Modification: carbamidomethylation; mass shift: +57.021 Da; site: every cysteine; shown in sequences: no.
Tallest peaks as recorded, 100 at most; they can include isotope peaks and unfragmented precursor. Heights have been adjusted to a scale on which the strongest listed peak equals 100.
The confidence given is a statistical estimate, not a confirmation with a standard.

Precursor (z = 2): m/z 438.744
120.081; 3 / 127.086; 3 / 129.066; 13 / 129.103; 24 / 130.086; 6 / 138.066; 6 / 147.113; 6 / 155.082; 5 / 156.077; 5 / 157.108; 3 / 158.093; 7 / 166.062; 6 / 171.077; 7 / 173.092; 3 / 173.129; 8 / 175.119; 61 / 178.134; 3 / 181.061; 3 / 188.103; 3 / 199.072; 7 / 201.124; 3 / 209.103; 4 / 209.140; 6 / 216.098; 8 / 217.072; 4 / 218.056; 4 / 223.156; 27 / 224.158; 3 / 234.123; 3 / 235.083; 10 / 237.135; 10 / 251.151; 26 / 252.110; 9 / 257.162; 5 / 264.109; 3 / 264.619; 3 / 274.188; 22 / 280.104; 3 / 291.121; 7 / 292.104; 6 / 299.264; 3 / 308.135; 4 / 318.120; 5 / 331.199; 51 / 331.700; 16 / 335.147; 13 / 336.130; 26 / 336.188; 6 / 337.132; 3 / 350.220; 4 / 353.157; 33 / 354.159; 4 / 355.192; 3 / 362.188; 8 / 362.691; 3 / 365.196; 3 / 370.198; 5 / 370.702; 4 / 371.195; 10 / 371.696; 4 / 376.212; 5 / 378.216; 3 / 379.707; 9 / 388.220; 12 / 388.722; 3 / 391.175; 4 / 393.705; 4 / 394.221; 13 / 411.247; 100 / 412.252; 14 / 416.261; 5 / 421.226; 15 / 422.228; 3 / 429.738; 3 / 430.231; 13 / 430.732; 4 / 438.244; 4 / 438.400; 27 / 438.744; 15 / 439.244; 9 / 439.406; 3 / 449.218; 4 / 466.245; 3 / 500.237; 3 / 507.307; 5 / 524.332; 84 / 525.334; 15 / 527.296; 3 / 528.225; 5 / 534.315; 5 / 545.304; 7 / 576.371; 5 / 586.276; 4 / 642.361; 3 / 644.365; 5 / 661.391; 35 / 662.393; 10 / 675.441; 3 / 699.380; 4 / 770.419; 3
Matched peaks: 175.119: y1 +R | 274.188: y2 +V | 524.332: y4 +HL | 661.391: y5 +H | 331.199: y5^2 | 216.098: b2 +QS | 353.157: b3 +H | 157.108: y1-18 | 158.093: y1-17 | 257.162: y2-17 | 507.307: y4-17 | 644.365: y5-17 | 199.072: b2-17 | 335.147: b3-18 | 336.130: b3-17 | 586.276: b5-17 | 188.103: a2 | 429.738: precursor-18^2 | 430.231: precursor-17^2 | 438.744: precursor^2 | 223.156: int(HL-28) | 251.151: int(HL) | 350.220: int(HLV) | 224.158: int(HL-28)+i | 331.700: y5^2+i | 337.132: b3-17+i | 354.159: b3+i | 430.732: precursor-17^2+i | 439.244: precursor^2+i | 525.334: y4+i | 662.393: y5+i
First choice: QSHHLVR
Assignment confidence: weak
Probable second peptide in the scan: EAAHHAGPELQR, 3+, precursor 439.22. Ions: 416.261: y3 | 545.304: y4 | 642.361: y5 | 699.380: y6 | 770.419: y7

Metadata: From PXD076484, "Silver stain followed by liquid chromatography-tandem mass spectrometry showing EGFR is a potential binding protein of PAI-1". Sample source (organism): Homo sapiens. Recorded for this sample: strain: Panc-1; material: pancreatic ductal adenocarcinoma cells; treatment: pull-down with bait Flag-PAI-1; extract: anti-Flag immunoprecipitate. Enzyme used for proteolysis: trypsin. Mass spectrometer Q Exactive Plus, fragmentation HCD.